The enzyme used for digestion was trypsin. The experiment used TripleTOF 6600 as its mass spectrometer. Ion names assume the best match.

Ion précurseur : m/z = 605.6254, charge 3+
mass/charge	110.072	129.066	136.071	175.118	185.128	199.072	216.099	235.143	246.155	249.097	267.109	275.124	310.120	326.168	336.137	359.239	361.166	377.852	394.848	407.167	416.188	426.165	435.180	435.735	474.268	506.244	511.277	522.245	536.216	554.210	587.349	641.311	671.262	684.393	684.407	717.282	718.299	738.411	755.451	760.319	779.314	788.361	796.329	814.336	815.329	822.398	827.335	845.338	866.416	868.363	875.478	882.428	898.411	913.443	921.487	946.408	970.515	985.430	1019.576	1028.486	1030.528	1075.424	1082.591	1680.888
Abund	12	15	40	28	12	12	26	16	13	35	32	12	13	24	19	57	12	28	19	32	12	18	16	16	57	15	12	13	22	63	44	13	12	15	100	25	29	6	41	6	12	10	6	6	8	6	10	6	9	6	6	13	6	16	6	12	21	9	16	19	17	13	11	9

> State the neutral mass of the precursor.
Multiplying (m/z − 1.00728) by 3 gives a neutral mass of 1813.854 Da.

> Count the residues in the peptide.
16 residues long.

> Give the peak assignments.
- 175.12: y1
- 246.16: y2
- 359.24: y3
- 474.27: y4
- 587.35: y5
- 684.41: y6
- 755.45: y7
- 970.52: y9
- 267.11: b2
- 554.21: b5
- 717.28: b6
- 845.34: b7
- 738.41: y7-17
- 249.10: b2-18
- 407.17: b4-18
- 536.22: b5-18
- 827.34: b7-18
- 185.13: internal-LA
- 216.10: internal-QS
- 326.17: internal-PID
- 110.07: immonium H

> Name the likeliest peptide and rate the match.
EHSAEYQSQAPIDLAR
Posterior probability: 99%

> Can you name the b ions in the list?
b2, b5, b6 and b7.

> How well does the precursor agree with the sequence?
The m/z calculates to 605.6271, so the error is -2.8 ppm.

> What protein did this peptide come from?
2-methylcitrate dehydratase 1 (prpD1, Q8NSH9), residues 283 to 298 (not unique: other genes encoding it, 1).

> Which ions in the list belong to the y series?
y1, y2, y3, y4, y5, y6, y7 and y9.